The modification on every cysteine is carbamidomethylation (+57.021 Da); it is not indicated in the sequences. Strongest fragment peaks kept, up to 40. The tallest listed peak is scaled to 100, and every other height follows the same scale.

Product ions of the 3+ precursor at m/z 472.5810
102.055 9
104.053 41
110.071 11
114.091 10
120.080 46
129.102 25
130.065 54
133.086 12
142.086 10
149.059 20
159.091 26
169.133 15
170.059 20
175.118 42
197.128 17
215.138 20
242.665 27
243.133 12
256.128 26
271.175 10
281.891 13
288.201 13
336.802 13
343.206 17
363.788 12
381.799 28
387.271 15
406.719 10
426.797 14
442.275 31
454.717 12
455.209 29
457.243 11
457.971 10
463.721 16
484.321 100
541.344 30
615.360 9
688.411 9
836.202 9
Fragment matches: y4+ 484.321; y1+ 175.118; imm M 104.053; y4++ 242.665; imm W 159.091; a2+ 215.138; y3+ 387.271; y2+ 288.201; b2+ 243.133; y2-NH3+ 271.175; imm E 102.055; y5+ 615.360
Likeliest peptide: IEWAEATMPVLR [0.99]
Modified residues: none; Chemical formula: C64H102N16O18S; Precursor mass error: -4.7 ppm; Intensity explained: 38%; Bonds covered: 6 of 11; From protein: Adenosylhomocysteinase (ahcY, A0A0K2G8F8); Residues: 18-29

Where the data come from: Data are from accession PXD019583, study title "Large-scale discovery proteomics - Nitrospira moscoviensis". organism=Nitrospira moscoviensis. Conditions of this sample: run type: fraction series; strain: M-1; genome: NZ_CP011801.1; material: cells; medium: NOB mineral salts medium with nitrite; setting: membrane bioreactor, steady state; extract: soluble protein fraction, high pH reversed-phase fractionated; fraction: high pH fraction 6. Digestion protease: trypsin. The instrument in this experiment was Q Exactive.